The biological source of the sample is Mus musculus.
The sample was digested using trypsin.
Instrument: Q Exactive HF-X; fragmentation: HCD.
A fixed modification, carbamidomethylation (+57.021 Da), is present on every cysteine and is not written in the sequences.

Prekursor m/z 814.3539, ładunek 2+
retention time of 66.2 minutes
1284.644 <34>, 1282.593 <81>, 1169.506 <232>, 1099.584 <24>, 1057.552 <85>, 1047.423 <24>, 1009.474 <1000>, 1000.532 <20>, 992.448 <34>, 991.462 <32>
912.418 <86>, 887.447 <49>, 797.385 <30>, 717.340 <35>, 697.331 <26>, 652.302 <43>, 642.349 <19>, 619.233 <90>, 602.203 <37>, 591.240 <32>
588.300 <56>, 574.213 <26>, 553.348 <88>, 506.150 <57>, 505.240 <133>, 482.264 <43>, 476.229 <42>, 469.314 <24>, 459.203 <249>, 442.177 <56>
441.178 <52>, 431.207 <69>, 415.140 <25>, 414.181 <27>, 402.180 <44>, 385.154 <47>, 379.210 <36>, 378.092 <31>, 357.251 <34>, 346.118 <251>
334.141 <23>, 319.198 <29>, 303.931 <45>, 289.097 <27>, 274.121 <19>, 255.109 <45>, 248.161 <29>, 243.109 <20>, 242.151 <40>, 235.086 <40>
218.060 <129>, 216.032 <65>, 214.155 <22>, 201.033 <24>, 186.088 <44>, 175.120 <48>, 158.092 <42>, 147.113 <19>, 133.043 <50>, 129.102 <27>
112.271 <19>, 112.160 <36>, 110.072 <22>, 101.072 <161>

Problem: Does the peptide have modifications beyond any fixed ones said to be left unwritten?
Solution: The answer is no.

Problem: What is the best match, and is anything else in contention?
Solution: {"GCQLCPPYGSEGFR": "high"}

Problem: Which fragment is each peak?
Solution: 101.07 immonium Q, 133.04 immonium C(cam), 158.09 y1-NH3, 175.12 y1, 214.16 internal QL-CO, 218.06 b2, 242.15 internal QL, 274.12 internal LC, 289.10 internal CQ, 334.14 internal EGF, 346.12 b3, 379.21 y3, 402.18 internal CQL, 431.21 a4, 442.18 b4-NH3, 459.20 b4, 505.24 y9^2, 591.24 a5, 602.20 b5-NH3, 619.23 b5, 652.30 y6, 912.42 y8, 991.46 y9-H2O, 992.45 y9-NH3, 1009.47 y9, 1169.51 y10, 1282.59 y11

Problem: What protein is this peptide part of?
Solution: Latent-transforming growth factor beta-binding protein 4 (Ltbp4, Q8K4G1), residues 442 to 455.

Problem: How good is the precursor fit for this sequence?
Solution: We calculate m/z 814.3532, so the error is +0.8 ppm.